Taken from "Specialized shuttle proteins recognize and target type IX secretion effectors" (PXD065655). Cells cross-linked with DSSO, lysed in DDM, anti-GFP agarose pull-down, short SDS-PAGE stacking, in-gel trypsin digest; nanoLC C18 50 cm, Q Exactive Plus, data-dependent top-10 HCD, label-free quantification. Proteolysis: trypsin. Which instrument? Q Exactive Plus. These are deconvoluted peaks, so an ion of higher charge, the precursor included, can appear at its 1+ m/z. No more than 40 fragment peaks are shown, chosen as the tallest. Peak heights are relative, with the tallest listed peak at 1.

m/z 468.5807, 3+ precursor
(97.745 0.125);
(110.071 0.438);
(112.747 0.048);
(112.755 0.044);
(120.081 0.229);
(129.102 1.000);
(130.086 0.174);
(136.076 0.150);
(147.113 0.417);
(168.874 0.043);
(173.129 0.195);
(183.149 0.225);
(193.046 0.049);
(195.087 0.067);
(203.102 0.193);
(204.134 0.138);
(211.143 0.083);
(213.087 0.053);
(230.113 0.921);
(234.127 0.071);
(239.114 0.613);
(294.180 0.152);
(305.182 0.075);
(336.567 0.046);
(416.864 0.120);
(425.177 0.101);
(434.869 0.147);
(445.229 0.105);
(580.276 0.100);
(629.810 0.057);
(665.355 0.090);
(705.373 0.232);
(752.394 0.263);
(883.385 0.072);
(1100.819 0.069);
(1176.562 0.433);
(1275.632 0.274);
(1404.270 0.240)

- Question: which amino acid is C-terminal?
  The residue is lysine (K).

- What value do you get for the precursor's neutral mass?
  1402.720 Da, which is the difference m/z − 1.00728 multiplied by 3.

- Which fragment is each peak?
  147.113 is y1 +K; 294.180 is y2 +F; 665.355 is y6; 752.394 is y7 +S; 445.229 is y8 2+ +H; 1176.562 is y11 +TGE; 1275.632 is y12 +V; 129.102 is y1-H2O; 130.086 is y1-NH3; 580.276 is y11-NH3 2+; 629.810 is y12-NH3 2+; 211.143 is b2-NH3; 425.177 is int TGEH; 110.071 is immonium H; 120.081 is immonium F

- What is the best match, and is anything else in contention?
  * KVTGEHSGTVNFK (firm)

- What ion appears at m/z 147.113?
  mz=147.113; ion=y1; description=the last residue (K), charge 1+

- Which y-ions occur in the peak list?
  y1, y2, y6, y7, y8, y11 and y12.